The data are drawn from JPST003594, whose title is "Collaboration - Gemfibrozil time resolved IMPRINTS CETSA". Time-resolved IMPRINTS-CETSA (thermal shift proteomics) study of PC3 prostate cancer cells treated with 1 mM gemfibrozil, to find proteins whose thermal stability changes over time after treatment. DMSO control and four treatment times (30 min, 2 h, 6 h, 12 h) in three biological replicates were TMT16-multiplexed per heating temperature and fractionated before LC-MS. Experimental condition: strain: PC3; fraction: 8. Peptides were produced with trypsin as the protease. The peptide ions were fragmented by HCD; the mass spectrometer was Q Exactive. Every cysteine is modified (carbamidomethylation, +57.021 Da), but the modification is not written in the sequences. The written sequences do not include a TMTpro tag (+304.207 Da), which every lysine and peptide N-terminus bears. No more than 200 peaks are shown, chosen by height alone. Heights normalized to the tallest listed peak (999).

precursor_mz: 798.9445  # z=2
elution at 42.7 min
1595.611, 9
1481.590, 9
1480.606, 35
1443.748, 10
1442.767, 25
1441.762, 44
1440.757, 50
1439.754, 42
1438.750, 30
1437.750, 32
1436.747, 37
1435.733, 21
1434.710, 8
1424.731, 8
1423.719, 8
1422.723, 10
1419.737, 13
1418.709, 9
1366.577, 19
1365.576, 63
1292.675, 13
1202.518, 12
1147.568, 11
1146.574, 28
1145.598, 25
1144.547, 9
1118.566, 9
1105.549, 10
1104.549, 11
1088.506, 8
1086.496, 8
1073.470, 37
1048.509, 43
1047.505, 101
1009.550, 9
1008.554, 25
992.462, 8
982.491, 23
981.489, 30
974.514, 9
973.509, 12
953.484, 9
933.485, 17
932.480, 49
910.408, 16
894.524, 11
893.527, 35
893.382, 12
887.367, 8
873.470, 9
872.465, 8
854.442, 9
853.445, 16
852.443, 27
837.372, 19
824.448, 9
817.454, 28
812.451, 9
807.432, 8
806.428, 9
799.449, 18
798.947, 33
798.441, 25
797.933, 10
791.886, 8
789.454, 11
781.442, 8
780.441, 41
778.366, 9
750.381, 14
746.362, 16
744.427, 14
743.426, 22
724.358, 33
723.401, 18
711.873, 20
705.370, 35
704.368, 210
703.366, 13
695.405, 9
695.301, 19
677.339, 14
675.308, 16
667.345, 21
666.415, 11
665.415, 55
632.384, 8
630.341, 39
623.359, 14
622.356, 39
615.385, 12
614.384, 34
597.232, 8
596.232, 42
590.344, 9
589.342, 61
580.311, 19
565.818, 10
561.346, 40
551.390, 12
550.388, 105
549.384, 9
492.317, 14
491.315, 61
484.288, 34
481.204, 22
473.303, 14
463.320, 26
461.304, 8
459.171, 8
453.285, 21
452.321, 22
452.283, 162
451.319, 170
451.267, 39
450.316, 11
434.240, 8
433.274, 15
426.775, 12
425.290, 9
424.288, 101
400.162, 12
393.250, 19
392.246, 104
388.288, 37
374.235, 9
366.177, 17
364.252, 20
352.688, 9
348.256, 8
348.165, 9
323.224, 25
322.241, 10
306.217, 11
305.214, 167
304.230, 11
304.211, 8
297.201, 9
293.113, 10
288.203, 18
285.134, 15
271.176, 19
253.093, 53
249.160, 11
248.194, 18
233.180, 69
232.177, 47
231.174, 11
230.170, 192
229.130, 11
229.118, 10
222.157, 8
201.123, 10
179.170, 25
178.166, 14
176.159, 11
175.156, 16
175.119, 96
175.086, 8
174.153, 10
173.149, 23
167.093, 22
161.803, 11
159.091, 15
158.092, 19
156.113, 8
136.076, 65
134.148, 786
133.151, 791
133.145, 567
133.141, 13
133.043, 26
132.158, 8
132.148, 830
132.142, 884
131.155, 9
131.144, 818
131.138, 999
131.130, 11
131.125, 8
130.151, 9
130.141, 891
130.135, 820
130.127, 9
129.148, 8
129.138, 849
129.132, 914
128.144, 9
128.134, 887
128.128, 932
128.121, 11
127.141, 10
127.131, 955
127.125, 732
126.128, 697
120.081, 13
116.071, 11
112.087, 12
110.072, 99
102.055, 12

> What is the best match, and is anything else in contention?
FHDIDDVK
Estimated confidence: confident, 99%
Next best: none close

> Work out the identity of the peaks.
- 451.319: y1
- 550.388: y2
- 665.415: y3
- 780.441: y4
- 893.527: y5
- 1008.554: y6
- 452.283: b1
- 589.342: b2
- 704.368: b3
- 817.454: b4
- 932.480: b5
- 1047.505: b6
- 1146.574: b7
- 424.288: a1
- 561.346: a2
- 789.454: a4
- 798.947: precursor^2
- 366.177: int. HDI
- 459.171: int. DIDD
- 481.204: int. HDID
- 110.072: imm(H)
- 120.081: imm(F)
- 305.214: cleaved tag
- 126.128: reporter ion
- 127.125: reporter ion
- 127.131: reporter ion
- 128.128: reporter ion
- 128.134: reporter ion
- 129.132: reporter ion
- 129.138: reporter ion
- 130.127: reporter ion
- 130.135: reporter ion
- 130.141: reporter ion
- 131.130: reporter ion
- 131.138: reporter ion
- 131.144: reporter ion
- 132.142: reporter ion
- 132.148: reporter ion
- 133.141: reporter ion
- 133.145: reporter ion
- 133.151: reporter ion
- 134.148: reporter ion
- 306.217: cleaved tag+i
- 425.290: a1+i
- 452.321: y1+i
- 453.285: b1+i
- 551.390: y2+i
- 590.344: b2+i
- 666.415: y3+i
- 705.370: b3+i
- 781.442: y4+i
- 799.449: precursor^2+i
- 894.524: y5+i
- 933.485: b5+i
- 1009.550: y6+i
- 1048.509: b6+i
- 1147.568: b7+i
Apparently also in the isolation window: SVMTEEYK (2+, m/z 797.94): b2 491.315, y2 614.384, b3 622.356, b4 723.401, y3 743.426, b5 852.443, y4 872.465, b6 981.489, y6 1104.549, b7 1144.547